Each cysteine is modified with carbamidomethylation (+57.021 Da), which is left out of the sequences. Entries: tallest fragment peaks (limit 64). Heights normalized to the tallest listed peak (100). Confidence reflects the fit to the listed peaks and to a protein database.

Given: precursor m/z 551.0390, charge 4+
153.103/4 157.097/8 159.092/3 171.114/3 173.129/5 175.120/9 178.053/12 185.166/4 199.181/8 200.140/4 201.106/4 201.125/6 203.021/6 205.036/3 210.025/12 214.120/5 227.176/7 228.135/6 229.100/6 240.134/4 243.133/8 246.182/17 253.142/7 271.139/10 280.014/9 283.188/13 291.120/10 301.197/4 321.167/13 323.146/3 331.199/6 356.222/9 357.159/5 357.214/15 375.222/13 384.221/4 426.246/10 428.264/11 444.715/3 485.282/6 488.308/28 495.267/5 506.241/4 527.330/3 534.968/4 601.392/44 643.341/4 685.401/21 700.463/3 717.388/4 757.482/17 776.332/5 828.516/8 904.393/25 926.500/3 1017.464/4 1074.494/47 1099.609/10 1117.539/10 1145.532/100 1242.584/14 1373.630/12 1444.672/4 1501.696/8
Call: ADVHDTHQIGAPMAGVIIEVK [0.99]
Calculated mass: 2200.1310 Da; Cleavages seen: 13 of 20; Measured neutral mass: 2200.127 Da
Peak identities:
m/z 1145.532: b11
m/z 1074.494: b10
m/z 601.392: y5
m/z 488.308: y4
m/z 904.393: b8
m/z 246.182: y2
m/z 757.482: y7
m/z 357.214: y3-H2O
m/z 1242.584: b12
m/z 375.222: y3
m/z 1373.630: b13
m/z 1117.539: a11
m/z 1501.696: b15
m/z 828.516: y8
m/z 157.097: int(GV)
m/z 243.133: int(IE)
m/z 199.181: int(II-CO)
m/z 227.176: int(II)
m/z 228.135: int(AGV)
m/z 229.100: int(PM)
m/z 357.159: int(GAPM)
m/z 776.332: b7
m/z 1017.464: b9
m/z 301.197: y5 2+
m/z 1444.672: b14
m/z 201.106: int(PM-CO)
m/z 700.463: y6
m/z 171.114: int(IG)

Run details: Organisms in this study: Chlamydomonas reinhardtii and Saccharomyces cerevisiae. Protease for the digest: trypsin. Measured on Q Exactive HF. Fragment peaks have been charge-reduced to 1+ wherever their charge could be determined.